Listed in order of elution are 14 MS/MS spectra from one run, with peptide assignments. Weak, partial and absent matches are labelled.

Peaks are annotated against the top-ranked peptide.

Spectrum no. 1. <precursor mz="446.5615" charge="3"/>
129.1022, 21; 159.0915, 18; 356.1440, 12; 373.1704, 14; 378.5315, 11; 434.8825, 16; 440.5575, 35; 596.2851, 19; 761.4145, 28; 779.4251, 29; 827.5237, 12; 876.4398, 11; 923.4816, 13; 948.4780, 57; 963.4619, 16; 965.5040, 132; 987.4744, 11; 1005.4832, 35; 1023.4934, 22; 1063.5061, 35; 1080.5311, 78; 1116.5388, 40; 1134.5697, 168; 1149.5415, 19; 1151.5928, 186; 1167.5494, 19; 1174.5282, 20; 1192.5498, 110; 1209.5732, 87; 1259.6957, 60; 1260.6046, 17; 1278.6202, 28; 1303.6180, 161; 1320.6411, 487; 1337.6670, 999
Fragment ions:
imm(W): 159.0915
b3-NH3+: 356.1440
b3+: 373.1704
parent-H2O+++: 440.5575
y8-H2O++: 596.2851
y6-NH3+: 948.4780
y6+: 965.5040
y7-NH3+: 1063.5061
y7+: 1080.5311
b8-NH3+: 1116.5388
y8-NH3+: 1192.5498
y8+: 1209.5732
parent+: 1337.6670
Peptide: KEDYRRERW (fairly high, 90%)
Protein match: CWF19-like protein 2 (CWF19L2, Q2TBE0)
Observed mass: 1336.663 Da

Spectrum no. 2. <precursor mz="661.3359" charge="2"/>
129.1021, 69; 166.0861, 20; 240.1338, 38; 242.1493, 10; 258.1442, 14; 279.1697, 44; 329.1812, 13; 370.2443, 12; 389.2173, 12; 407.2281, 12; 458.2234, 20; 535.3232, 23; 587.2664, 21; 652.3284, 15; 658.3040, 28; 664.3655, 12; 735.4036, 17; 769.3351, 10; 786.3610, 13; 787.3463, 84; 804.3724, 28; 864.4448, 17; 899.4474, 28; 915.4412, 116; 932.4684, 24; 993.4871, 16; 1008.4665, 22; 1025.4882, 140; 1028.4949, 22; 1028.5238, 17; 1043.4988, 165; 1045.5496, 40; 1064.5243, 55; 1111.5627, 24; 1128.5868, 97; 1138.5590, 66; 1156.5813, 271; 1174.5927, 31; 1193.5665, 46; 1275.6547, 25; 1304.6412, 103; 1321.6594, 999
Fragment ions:
y1+: 166.0861
b2-H2O+: 240.1338
int. QL: 242.1493
b2+: 258.1442
y2+: 279.1697
b3+: 329.1812
int. KQL: 370.2443
y3-H2O+: 389.2173
y3+: 407.2281
b4+: 458.2234
y4+: 535.3232
b5+: 587.2664
parent-H2O++: 652.3284
b6+: 658.3040
y5+: 664.3655
y6+: 735.4036
b7-H2O+: 769.3351
b7+: 787.3463
y7+: 864.4448
b8+: 915.4412
y8+: 993.4871
b9-H2O+: 1025.4882
b9+: 1043.4988
y9+: 1064.5243
a10+: 1128.5868
b10+: 1156.5813
y10+: 1193.5665
parent+: 1321.6594
Peptide: KEAEEAEKQLF (high, 99%)
Protein match: RWD domain-containing protein 1 (RWDD1, Q9H446)
Observed mass: 1320.657 Da

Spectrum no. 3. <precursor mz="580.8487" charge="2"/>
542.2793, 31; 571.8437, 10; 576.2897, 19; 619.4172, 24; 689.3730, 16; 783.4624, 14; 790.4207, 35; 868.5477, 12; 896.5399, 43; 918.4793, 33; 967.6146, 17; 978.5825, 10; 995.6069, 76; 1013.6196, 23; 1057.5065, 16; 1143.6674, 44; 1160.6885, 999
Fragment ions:
b4+: 542.2793
parent-H2O++: 571.8437
y5+: 619.4172
b6+: 783.4624
a7+: 868.5477
b7+: 896.5399
a8+: 967.6146
b8-NH3+: 978.5825
b8+: 995.6069
parent+: 1160.6885
Peptide: RRNDKIIVF (fairly high, 90%)
Protein match: General transcription and DNA repair factor IIH helicase/translocase subunit XPB (ERCC3, P19447)
Observed mass: 1159.683 Da
Likely co-fragmented peptide: NEQTLQRSW (2+), giving y4+ 576.2897, y5+ 689.3730, y6+ 790.4207, y7+ 918.4793

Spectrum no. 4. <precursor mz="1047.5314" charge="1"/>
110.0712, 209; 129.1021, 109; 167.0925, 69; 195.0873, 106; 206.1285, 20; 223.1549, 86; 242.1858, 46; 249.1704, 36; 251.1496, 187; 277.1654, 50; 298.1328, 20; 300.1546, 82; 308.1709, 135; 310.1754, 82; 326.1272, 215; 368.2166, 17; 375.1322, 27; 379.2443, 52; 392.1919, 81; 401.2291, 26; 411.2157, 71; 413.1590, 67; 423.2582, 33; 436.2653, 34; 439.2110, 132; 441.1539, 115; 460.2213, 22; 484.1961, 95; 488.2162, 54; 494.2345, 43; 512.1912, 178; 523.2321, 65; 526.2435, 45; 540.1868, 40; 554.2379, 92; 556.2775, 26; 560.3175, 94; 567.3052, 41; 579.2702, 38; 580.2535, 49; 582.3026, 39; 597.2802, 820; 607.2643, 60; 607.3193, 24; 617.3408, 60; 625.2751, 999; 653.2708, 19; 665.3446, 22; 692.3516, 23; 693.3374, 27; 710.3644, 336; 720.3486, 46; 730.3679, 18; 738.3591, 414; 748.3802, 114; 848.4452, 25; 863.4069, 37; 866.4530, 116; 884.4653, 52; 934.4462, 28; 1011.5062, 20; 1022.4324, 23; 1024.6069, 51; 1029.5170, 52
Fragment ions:
imm(H): 110.0712
b3+: 300.1546
int. GHL: 308.1709
y2+: 310.1754
int. MGH: 326.1272
int. ADMG: 375.1322
int. HLK: 379.2443
y3+: 423.2582
int. GHLK: 436.2653
int. MGHL: 439.2110
int. DMGH: 441.1539
a5+: 460.2213
b5+: 488.2162
y4+: 560.3175
a6+: 597.2802
b6-H2O+: 607.2643
y5+: 617.3408
b6+: 625.2751
a7+: 710.3644
b7-H2O+: 720.3486
b7+: 738.3591
y6+: 748.3802
b8-H2O+: 848.4452
y7+: 863.4069
b8+: 866.4530
y8+: 934.4462
parent-H2O+: 1029.5170
Peptide: IADMGHLKY (high, 99%)
Protein match: Proliferating cell nuclear antigen (PCNA, P12004)
Observed mass: 1046.524 Da

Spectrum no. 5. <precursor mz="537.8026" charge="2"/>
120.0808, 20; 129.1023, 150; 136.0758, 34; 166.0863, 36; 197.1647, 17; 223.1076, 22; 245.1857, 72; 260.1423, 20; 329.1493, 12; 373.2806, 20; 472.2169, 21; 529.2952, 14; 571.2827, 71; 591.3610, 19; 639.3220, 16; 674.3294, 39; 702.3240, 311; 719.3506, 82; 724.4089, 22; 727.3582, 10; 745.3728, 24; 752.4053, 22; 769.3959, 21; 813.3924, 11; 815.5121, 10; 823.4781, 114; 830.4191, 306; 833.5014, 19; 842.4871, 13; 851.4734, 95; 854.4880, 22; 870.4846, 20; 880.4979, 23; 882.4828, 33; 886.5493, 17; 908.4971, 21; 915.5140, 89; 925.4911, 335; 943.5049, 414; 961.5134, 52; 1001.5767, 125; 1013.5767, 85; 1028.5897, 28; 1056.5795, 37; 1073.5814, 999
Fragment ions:
y2+: 245.1857
y3+: 373.2806
b4+: 472.2169
b5+: 571.2827
a6+: 674.3294
b6+: 702.3240
b7-NH3+: 813.3924
b7+: 830.4191
a8+: 915.5140
b8-H2O+: 925.4911
b8+: 943.5049
Peptide: REGEVMKLL (high, 99%)
Protein match: Mitochondrial disaggregase (CLPB, Q9H078)
Observed mass: 1073.591 Da

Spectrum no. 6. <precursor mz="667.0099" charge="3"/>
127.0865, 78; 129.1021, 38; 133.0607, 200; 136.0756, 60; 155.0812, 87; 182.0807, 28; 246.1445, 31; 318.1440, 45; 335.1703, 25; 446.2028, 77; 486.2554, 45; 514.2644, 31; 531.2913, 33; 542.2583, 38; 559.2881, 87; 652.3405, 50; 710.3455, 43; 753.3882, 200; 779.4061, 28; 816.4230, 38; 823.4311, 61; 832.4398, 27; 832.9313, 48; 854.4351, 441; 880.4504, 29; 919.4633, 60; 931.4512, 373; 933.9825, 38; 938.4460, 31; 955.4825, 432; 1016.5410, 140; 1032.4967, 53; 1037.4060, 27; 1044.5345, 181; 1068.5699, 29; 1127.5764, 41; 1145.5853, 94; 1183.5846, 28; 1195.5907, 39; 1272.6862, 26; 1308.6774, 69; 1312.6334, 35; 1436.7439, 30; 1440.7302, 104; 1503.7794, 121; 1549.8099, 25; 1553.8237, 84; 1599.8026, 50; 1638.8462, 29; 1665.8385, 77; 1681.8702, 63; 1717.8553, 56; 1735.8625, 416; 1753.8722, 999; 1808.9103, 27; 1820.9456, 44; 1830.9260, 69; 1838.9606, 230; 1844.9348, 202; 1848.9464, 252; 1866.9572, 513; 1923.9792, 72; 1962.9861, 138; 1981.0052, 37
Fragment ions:
a2+: 127.0865
y2+: 133.0607
imm(Y): 136.0756
b2+: 155.0812
y3+: 246.1445
b3+: 318.1440
b4+: 446.2028
int. IKED: 486.2554
a5+: 531.2913
b5-NH3+: 542.2583
b5+: 559.2881
y6+: 652.3405
y7+: 753.3882
b7+: 816.4230
y15-H2O++: 832.4398
y15-NH3++: 832.9313
y8+: 854.4351
b8+: 931.4512
b16++: 933.9825
y9+: 955.4825
a9+: 1016.5410
b9+: 1044.5345
y10+: 1068.5699
b10-H2O+: 1127.5764
b10+: 1145.5853
y11+: 1183.5846
y12+: 1312.6334
y13+: 1440.7302
b13+: 1503.7794
y14+: 1553.8237
y15+: 1681.8702
b15-H2O+: 1735.8625
b15+: 1753.8722
a16+: 1838.9606
y16+: 1844.9348
b16-H2O+: 1848.9464
b16+: 1866.9572
b17+: 1923.9792
Peptide: GPYQIKEDITTTRYSIGG (high, 99%)
Protein match: Receptor-type tyrosine-protein phosphatase S (PTPRS, Q13332)
Observed mass: 1998.008 Da

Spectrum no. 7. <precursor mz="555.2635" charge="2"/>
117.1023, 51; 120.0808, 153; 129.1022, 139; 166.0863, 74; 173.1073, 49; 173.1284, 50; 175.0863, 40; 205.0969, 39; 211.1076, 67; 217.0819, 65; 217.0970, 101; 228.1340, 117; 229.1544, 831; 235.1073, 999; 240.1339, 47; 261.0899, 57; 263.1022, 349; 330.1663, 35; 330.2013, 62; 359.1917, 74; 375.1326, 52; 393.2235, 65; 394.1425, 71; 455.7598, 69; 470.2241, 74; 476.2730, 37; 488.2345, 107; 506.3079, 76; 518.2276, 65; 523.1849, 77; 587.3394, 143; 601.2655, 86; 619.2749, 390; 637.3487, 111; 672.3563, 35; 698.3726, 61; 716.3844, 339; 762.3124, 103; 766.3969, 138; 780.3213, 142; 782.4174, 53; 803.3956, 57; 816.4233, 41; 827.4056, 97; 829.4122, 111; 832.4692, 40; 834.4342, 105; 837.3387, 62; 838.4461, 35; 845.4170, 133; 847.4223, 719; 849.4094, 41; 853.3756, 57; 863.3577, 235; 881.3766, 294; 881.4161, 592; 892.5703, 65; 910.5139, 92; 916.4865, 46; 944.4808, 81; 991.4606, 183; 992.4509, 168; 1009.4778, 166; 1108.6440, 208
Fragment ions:
imm(F): 120.0808
y2+: 229.1544
a2+: 235.1073
int. ME: 261.0899
b2+: 263.1022
y3+: 330.2013
int. KET: 359.1917
b3+: 394.1425
int. EKET: 488.2345
int. MEKE: 518.2276
b4+: 523.1849
y5+: 587.3394
y6-H2O+: 698.3726
y6+: 716.3844
b6-H2O+: 762.3124
b6+: 780.3213
y7-H2O+: 829.4122
y7+: 847.4223
a7+: 853.3756
b7-H2O+: 863.3577
b7+: 881.3766
Peptide: DFMEKETPL (high, 99%)
Protein match: Protein C-mannosyl-transferase DPY19L1 (DPY19L1, Q2PZI1)
Observed mass: 1108.512 Da

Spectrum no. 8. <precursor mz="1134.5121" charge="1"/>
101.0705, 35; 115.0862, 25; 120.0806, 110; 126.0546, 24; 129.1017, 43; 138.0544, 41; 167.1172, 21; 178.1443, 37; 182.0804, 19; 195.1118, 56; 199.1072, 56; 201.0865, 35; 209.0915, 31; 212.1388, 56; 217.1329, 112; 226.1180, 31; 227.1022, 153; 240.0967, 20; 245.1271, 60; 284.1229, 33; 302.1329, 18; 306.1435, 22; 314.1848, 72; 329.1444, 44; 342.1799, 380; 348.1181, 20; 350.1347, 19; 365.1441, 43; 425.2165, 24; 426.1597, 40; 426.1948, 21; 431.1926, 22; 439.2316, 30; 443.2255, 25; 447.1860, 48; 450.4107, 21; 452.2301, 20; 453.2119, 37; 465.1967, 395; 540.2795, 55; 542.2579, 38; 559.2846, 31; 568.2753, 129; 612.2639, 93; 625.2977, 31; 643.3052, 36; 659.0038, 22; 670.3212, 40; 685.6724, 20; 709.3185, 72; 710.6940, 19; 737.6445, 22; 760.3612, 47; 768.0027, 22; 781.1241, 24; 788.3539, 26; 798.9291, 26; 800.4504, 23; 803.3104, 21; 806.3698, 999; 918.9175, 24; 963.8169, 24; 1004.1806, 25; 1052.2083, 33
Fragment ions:
imm(Q): 101.0705
imm(F): 120.0806
int. PP-CO: 167.1172
y1+: 182.0804
int. PP: 195.1118
int. PE-CO: 199.1072
b2+: 201.0865
int. PE-H2O: 209.0915
int. PF-CO: 217.1329
int. QP: 226.1180
int. PE: 227.1022
int. PF: 245.1271
int. PEG: 284.1229
b3+: 329.1444
int. PPF: 342.1799
y3-H2O+: 350.1347
b4+: 426.1948
int. FPEG: 431.1926
int. PPFP: 439.2316
y4-H2O+: 447.1860
y4+: 465.1967
int. PPFPE: 568.2753
y5+: 612.2639
int. PPFPEG: 625.2977
b6+: 670.3212
y6+: 709.3185
y7-H2O+: 788.3539
y7+: 806.3698
Peptide: AEQPPFPEGY (high, 99%)
Protein match: IQ domain-containing protein K (IQCK, Q8N0W5)
Observed mass: 1133.505 Da

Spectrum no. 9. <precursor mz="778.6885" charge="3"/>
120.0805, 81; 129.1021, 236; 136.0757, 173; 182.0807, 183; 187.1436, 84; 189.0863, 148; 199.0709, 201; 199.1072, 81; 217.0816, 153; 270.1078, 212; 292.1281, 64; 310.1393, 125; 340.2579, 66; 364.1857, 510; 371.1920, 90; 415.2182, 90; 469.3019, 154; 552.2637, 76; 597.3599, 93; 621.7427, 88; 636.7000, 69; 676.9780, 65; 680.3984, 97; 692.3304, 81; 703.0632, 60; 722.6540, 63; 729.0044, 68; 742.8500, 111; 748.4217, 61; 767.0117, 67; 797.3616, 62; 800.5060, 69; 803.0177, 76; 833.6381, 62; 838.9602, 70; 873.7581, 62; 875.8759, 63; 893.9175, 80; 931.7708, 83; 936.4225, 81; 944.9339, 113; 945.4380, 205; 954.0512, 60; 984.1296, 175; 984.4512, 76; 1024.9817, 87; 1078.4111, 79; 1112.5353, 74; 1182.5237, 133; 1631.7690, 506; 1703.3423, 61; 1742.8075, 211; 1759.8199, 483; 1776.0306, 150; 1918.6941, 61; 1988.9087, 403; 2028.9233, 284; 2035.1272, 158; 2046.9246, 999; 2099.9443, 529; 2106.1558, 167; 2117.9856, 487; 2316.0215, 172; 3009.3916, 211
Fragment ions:
imm(F): 120.0805
imm(Y): 136.0757
a2+: 189.0863
b2-H2O+: 199.0709
b2+: 217.0816
b3-H2O+: 270.1078
y12++: 692.3304
y13++: 742.8500
y7+: 797.3616
y16-NH3++: 936.4225
y16++: 944.9339
y16++ isotope: 945.4380
y14+: 1631.7690
y15-NH3+: 1742.8075
y15+: 1759.8199
y18-H2O+: 2028.9233
y18+: 2046.9246
y19-H2O+: 2099.9443
y19+: 2117.9856
Peptide: DTAGTEQFTAMRDLYMKNGQG (fairly high, 90%)
Observed mass: 2333.044 Da

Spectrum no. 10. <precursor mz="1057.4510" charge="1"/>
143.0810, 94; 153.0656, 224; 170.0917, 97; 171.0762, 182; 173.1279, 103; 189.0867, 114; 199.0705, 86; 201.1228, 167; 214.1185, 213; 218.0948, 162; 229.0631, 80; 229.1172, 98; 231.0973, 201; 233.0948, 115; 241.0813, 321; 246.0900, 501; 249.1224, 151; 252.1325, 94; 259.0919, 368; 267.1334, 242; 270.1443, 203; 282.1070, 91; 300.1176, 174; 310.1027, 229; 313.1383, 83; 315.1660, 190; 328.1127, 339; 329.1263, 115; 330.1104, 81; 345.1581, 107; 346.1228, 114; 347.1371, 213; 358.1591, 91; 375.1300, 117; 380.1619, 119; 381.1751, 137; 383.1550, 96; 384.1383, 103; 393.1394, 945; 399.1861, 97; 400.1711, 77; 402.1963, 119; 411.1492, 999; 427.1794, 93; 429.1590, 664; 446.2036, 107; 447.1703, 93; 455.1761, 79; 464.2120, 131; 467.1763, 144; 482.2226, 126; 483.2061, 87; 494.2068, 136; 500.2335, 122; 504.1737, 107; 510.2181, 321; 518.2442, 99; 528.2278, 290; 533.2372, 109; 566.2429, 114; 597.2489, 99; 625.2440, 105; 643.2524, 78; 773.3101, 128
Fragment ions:
a2+: 189.0867
y2-H2O+: 249.1224
y2+: 267.1334
y3-H2O+: 380.1619
b4-H2O+: 399.1861
b6-NH3+: 643.2524
b7-H2O+: 773.3101
Peptide: SELSDQMTF (low, 60%)
Observed mass: 1056.444 Da

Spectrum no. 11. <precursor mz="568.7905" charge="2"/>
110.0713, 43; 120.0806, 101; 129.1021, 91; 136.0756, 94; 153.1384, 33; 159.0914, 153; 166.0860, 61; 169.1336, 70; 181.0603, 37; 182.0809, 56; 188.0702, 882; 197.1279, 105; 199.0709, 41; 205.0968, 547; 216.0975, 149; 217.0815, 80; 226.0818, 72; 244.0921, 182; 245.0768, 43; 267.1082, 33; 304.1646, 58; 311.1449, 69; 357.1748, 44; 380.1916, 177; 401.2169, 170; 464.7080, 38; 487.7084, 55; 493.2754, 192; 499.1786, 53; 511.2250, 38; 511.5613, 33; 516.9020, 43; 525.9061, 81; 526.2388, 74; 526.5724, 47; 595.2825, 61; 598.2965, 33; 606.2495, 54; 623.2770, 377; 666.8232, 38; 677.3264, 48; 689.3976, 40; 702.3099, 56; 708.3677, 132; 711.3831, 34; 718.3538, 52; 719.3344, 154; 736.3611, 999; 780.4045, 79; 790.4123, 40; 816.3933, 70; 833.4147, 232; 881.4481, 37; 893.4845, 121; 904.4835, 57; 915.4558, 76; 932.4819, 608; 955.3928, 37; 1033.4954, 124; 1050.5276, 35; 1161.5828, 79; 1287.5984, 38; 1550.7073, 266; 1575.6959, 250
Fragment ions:
imm(H): 110.0713
imm(W): 159.0914
int. PV-CO: 169.1336
int. PV: 197.1279
y1+: 205.0968
a2+: 216.0975
b2-H2O+: 226.0818
b2+: 244.0921
int. EH: 267.1082
y2+: 304.1646
b3+: 357.1748
int. IEH: 380.1916
y3+: 401.2169
int. IEHI: 493.2754
a5+: 595.2825
b5-NH3+: 606.2495
b5+: 623.2770
a6+: 708.3677
b6-H2O+: 718.3538
b6-NH3+: 719.3344
b6+: 736.3611
y6+: 780.4045
b7-NH3+: 816.3933
b7+: 833.4147
y7+: 893.4845
a8+: 904.4835
b8-NH3+: 915.4558
b8+: 932.4819
Peptide: NEIEHIPVW (high, 99%)
Protein match: Centriolin (CNTRL, Q7Z7A1)
Observed mass: 1135.566 Da

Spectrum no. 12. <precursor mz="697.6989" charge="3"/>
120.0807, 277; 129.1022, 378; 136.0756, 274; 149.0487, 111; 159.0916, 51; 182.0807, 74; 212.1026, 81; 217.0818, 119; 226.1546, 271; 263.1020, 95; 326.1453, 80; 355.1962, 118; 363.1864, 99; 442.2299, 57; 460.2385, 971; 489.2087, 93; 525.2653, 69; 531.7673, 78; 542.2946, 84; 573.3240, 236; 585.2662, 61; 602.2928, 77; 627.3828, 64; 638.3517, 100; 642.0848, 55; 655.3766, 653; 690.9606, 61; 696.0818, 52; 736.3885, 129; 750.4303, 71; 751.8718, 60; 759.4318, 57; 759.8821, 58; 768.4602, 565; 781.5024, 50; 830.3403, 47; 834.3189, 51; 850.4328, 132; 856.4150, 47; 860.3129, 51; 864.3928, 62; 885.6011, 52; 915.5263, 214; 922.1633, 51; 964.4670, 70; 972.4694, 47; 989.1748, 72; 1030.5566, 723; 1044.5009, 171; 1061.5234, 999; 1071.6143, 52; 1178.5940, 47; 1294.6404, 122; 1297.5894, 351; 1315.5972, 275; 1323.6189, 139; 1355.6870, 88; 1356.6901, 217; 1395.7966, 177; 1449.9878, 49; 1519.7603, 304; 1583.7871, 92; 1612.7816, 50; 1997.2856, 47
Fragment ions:
imm(F): 120.0807
imm(Y): 136.0756
int. PN: 212.1026
y2-H2O+: 217.0818
int. PK: 226.1546
int. FD: 263.1020
int. PNN: 326.1453
int. PKE: 355.1962
y3+: 363.1864
y4-H2O+: 442.2299
y4+: 460.2385
int. PNNY: 489.2087
b5-NH3+: 525.2653
b5+: 542.2946
y5+: 573.3240
int. PNNYL: 602.2928
a6+: 627.3828
b6-NH3+: 638.3517
b6+: 655.3766
y6+: 736.3885
b13++: 759.8821
b7+: 768.4602
y7+: 850.4328
b8+: 915.5263
y8+: 964.4670
b9+: 1030.5566
y9-NH3+: 1044.5009
y9+: 1061.5234
y11+: 1323.6189
b12+: 1355.6870
Peptide: KIEGNLIFDPNNYLPKES (high, 99%)
Protein match: Apolipoprotein B-100 (APOB, P04114)
Observed mass: 2090.075 Da

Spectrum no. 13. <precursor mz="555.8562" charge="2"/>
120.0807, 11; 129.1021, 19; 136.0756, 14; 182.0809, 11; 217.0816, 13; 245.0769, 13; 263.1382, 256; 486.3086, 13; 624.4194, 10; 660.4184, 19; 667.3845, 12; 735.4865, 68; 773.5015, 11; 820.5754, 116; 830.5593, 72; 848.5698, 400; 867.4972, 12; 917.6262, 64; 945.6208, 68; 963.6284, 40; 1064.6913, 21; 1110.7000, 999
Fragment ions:
imm(F): 120.0807
y2+: 263.1382
y4-H2O+: 486.3086
y5+: 660.4184
b6+: 735.4865
y6+: 773.5015
a7+: 820.5754
b7-H2O+: 830.5593
b7+: 848.5698
a8+: 917.6262
b8+: 945.6208
parent+: 1110.7000
Peptide: (pyro)-QLLLRKLPF (high, 99%)
Observed mass: 1109.698 Da

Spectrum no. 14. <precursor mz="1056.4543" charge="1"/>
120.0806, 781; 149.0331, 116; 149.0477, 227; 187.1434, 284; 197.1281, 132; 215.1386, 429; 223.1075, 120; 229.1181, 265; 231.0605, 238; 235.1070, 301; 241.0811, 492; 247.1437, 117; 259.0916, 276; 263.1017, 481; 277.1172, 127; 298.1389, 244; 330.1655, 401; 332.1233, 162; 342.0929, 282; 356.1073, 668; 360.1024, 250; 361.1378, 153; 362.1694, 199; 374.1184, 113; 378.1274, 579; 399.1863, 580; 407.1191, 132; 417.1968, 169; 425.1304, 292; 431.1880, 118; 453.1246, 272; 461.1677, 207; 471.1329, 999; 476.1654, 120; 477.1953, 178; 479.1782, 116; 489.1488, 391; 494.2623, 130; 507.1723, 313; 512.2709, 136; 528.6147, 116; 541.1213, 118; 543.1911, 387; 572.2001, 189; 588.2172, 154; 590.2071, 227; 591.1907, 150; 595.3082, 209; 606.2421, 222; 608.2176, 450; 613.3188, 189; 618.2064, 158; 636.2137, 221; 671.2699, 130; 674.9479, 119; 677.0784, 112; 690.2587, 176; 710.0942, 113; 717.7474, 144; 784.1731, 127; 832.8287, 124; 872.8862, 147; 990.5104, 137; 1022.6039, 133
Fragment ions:
imm(F): 120.0806
y2+: 223.1075
b2+: 259.0916
b3+: 374.1184
b4-H2O+: 471.1329
b4+: 489.1488
a5+: 608.2176
b5-H2O+: 618.2064
b5+: 636.2137
Peptide: EEDDFVVGF (high, 99%)
Protein match: Endoribonuclease Dicer (DICER1, Q9UPY3)
Observed mass: 1055.447 Da

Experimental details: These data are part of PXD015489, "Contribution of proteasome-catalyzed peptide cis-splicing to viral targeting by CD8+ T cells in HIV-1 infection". This sample is of Homo sapiens origin. The sample: strain: C8166; material: T cell line cells; treatment: uninfected; extract: HLA class I-bound peptides (W6/32 immunoprecipitation). No protease was used to prepare these peptides. The instrument in this experiment was Orbitrap Fusion Lumos.